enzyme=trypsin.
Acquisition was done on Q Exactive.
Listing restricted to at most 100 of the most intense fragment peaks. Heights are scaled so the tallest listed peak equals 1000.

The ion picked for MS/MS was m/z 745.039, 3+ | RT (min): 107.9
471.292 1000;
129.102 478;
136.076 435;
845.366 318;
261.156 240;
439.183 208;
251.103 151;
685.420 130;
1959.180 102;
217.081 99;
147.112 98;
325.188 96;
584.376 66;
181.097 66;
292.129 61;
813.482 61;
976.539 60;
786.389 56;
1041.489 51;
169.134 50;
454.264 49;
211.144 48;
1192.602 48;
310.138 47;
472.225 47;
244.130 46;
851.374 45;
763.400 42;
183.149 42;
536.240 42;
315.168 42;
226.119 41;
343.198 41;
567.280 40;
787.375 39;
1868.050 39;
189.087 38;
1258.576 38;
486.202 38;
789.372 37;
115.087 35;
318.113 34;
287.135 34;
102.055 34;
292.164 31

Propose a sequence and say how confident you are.
DYKPPDEPVSEYQTIPLNK [secure, 99%]

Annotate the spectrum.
{"y1 +K": 147.11, "y2 +N": 261.16, "y4 +PL": 471.29, "y5 +I": 584.38, "y6 +T": 685.42, "y7 +Q": 813.48, "y8 +Y": 976.54, "b7": 845.37, "b9 +PV": 1041.49, "y1-H2O": 129.10, "y2-NH3": 244.13, "y4-NH3": 454.26, "a2": 251.10, "internal IP-CO": 183.15, "internal SE-CO": 189.09, "internal IP": 211.14, "internal SE": 217.08, "internal YQ": 292.13, "internal YK": 292.16, "internal PPD": 310.14, "internal PLN": 325.19, "internal QTI": 343.20, "internal PPDE": 439.18, "imm E": 102.06, "imm Y": 136.08}

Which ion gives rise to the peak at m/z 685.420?
The signal at m/z 685.420 corresponds to y6, namely the last 6 residues (TIPLNK), charge 1+.

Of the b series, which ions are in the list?
b7 and b9.

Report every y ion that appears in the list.
y1, y2, y4, y5, y6, y7 and y8.

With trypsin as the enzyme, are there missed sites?
None present.